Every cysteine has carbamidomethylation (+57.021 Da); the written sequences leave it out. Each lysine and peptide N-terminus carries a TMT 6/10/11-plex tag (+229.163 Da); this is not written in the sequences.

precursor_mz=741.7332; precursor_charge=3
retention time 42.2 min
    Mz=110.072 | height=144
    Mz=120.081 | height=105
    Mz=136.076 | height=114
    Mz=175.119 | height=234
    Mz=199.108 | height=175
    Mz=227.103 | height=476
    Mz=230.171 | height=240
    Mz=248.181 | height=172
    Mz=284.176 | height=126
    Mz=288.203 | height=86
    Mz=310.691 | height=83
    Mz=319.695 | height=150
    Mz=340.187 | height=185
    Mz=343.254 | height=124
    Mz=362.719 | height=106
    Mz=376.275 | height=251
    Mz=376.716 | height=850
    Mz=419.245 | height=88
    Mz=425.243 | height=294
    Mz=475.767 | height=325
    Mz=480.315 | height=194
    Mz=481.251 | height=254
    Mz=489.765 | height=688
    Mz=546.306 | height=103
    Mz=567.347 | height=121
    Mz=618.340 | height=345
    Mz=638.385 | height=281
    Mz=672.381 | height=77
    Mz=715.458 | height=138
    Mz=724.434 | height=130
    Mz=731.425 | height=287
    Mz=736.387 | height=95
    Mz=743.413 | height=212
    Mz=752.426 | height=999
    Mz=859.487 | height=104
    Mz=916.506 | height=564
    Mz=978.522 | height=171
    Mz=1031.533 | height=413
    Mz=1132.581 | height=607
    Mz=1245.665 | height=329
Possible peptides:
1. IHSANPELTDGQIQAMLR - 0.99
Elemental formula: C92[13C]4H160N27[15N]O30S; Mass error: +4.4 ppm; Explained intensity: 86%; Cleavages seen: 16 of 17; Source protein: Acetyl-CoA carboxylase 1 (Acaca, P11497); Protein positions: 2231-2248; Species: Rattus norvegicus; Measured neutral mass: 2222.178 Da; Residues the ladder does not order: Q14-A15
Interpreted peaks:
175.119 → y1
288.203 → y2
419.245 → y3
618.340 → y5
731.425 → y6
859.487 → y7
916.506 → y8
1031.533 → y9
1132.581 → y10
1245.665 → y11
736.387 → y13 2+
343.254 → b1
480.315 → b2
567.347 → b3
284.176 → b3 2+
638.385 → b4
319.695 → b4 2+
752.426 → b5
376.716 → b5 2+
425.243 → b6 2+
978.522 → b7
489.765 → b7 2+
546.306 → b8 2+
310.691 → b4-H2O 2+
481.251 → b7-NH3 2+
724.434 → a5
199.108 → int(PE-CO)
227.103 → int(PE)
340.187 → int(PEL)
110.072 → immonium H
230.171 → whole tag

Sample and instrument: Derived from Rattus norvegicus. Proteolysis: trypsin. Acquired on Q Exactive HF with HCD.